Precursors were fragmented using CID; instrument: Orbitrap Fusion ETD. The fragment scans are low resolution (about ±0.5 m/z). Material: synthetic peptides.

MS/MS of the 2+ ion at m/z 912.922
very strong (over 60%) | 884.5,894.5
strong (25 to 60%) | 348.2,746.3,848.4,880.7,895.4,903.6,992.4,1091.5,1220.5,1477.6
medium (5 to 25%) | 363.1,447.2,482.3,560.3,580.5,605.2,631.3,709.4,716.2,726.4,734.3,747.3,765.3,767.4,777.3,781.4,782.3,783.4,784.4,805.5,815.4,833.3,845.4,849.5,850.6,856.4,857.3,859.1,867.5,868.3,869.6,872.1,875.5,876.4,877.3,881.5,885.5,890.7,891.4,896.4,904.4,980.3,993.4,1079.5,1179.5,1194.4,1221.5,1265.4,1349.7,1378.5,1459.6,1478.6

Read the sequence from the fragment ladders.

Precursor (2+) at m/z 912.922: neutral mass 1823.829 Da.

y ions: C-terminus first, starting mass water plus a proton (19.018):
y ion 348.2: +329.2 = residues not identified by this step
y ion 447.2: +99.0 = V
y ion 560.3: +113.1 = L/I
y ion 631.3: +71.0 = A
y ion 746.3: +115.0 = D
y ion 845.4: +99.1 = V
y ion 992.4: +147.0 = a gap consistent with F, or M(+15.99)
y ion 1091.5: +99.1 = V
y ion 1220.5: +129.0 = E
y ion 1349.7: +129.2 = E
Delta mass, final y ion to intact peptide (MH+): 475.1 = residues not identified by this step

From a start of one proton (1.007), the b ions read from the N-terminal end:
b ion 363.1: +362.1 = residues not identified by this step
b ion 605.2: +242.1 = perhaps E + L/I, or K/Q + N (order unknown)
b ion 734.3: +129.1 = E
b ion 833.3: +99.0 = V
b ion 980.3: +147.0 = a gap consistent with F, or M(+15.99)
b ion 1079.5: +99.2 = V
b ion 1194.4: +114.9 = D
b ion 1265.4: +71.0 = A
b ion 1378.5: +113.1 = L/I
b ion 1477.6: +99.1 = V
From the final b ion to the whole peptide (MH+ minus water): 329.2 = residues not identified by this step

Between the cleavages of b 363.1 and y 1349.7, by the precursor mass: 113.0 = L/I

Partial sequence: [gap 362.1]LEEV[gap 147.0]VDALV[gap 329.2]. Read L as L or I.

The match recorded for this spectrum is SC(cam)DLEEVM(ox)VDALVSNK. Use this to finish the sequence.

SC(cam)D accounts for the 362.1 gap (calc. 362.090).
M(ox) accounts for the 147.0 gap (calc. 147.035).
SNK accounts for the 329.2 gap (calc. 329.170).
Peptide mass: 1823.828 Da (calculated).

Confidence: 0.99
Peak identities:
348.2 → y3
447.2 → y4
560.3 → y5
631.3 → y6
746.3 → y7
845.4 → y8
992.4 → y9
1091.5 → y10
1220.5 → y11
1349.7 → y12
869.6 → y15^2+
363.1 → b3
605.2 → b5
734.3 → b6
833.3 → b7
980.3 → b8
1079.5 → b9
1194.4 → b10
1265.4 → b11
1378.5 → b12
1477.6 → b13
716.2 → b6-18
1459.6 → b13-18
903.6 → precursor-18^2+
747.3 → y7 iso1
993.4 → y9 iso1
1221.5 → y11 iso1
1478.6 → b13 iso1